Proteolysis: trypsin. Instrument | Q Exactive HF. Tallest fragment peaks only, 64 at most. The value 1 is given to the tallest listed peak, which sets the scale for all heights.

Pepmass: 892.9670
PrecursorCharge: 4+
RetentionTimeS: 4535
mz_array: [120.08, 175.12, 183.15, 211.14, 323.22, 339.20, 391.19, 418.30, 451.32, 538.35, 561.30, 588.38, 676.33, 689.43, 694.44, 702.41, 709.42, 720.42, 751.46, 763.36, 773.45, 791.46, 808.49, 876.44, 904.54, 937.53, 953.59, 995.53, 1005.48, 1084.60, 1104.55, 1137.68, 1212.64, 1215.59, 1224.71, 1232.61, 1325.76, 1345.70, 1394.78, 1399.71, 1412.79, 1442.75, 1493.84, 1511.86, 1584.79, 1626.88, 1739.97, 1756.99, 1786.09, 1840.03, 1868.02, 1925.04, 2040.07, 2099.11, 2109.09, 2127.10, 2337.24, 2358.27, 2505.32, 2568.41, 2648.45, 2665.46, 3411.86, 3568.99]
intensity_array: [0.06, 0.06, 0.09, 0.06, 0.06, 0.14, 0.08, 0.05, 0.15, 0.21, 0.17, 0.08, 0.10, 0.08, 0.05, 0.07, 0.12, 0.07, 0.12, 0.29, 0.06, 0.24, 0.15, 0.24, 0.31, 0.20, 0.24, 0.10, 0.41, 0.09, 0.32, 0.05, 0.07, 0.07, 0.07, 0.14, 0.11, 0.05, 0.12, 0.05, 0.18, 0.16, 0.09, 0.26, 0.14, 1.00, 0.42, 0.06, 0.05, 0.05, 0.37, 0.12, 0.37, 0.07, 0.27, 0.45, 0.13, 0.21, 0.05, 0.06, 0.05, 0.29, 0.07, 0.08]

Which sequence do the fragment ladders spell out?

The precursor's neutral mass is 3567.839 Da, given m/z 892.9670 and charge 4+.

The y series goes from the C-terminus, and its starting value is water plus a proton (19.018):
y1 175.12: +156.10 = R
y3 391.19: +216.07 = tentatively D + T, or E + S, order unknown
y5 561.30: +170.11 = tentatively A + V, or G + L/I, order unknown
y6 676.33: +115.03 = D
y7 763.36: +87.03 = S
y8 876.44: +113.08 = L/I
y9 1005.48: +129.04 = E
y10 1104.55: +99.07 = V
y11 1232.61: +128.06 = Q
y12 1345.70: +113.09 = L/I
y13 1442.75: +97.05 = P
Delta mass, final y ion to intact peptide (MH+): 2126.10 = a gap (residues unknown)

b-ion ladder, read starting at the N-terminus, from a single proton (1.007):
b 953.59: +952.58 = a gap (residues unknown)
b 1137.68: +184.09 = tentatively P + S, order unknown
b 1224.71: +87.03 = S
b 1325.76: +101.05 = T
b 1412.79: +87.03 = S
b 1511.86: +99.07 = V
b 1626.88: +115.02 = D
b 1739.97: +113.09 = L/I
b 1868.02: +128.05 = Q
b 1925.04: +57.02 = G
b 2040.07: +115.03 = D
b 2127.10: +87.03 = S
b 2337.24: +210.14 = tentatively L/I + P, order unknown

That gives <952.58><184.09>STSVDLQGDSPLQVELSD<170.11><216.07>R; these steps do not settle the rest. L = Leu or Ile.

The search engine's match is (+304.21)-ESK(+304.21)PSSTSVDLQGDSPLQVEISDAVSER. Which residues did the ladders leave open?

Gap 952.58 -> (+304.21)-ESK(+304.21) (952.584)
Gap 184.09 -> PS (184.085)
Gap 170.11 -> AV (170.106)
Gap 216.07 -> SE (216.075)
Whole peptide: calculated 3567.840 Da, measured 3567.839.

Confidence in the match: high
Labelled peaks: y1 at 175.12, int(PL-CO) at 183.15, int(PL) at 211.14, int(PLQ) at 339.20, y3 at 391.19, y5 at 561.30, y6 at 676.33, y7 at 763.36, y8 at 876.44, b3 at 953.59, y9 at 1005.48, y10 at 1104.55, b5 at 1137.68, y11-NH3 at 1215.59, b6 at 1224.71, y11 at 1232.61, b7 at 1325.76, y12 at 1345.70, b8-H2O at 1394.78, b8 at 1412.79, y13 at 1442.75, b9-H2O at 1493.84, b9 at 1511.86, b10 at 1626.88, b11 at 1739.97, a12 at 1840.03, b12 at 1868.02, b13 at 1925.04, b14 at 2040.07, a15 at 2099.11, b15-H2O at 2109.09, b15 at 2127.10, b17 at 2337.24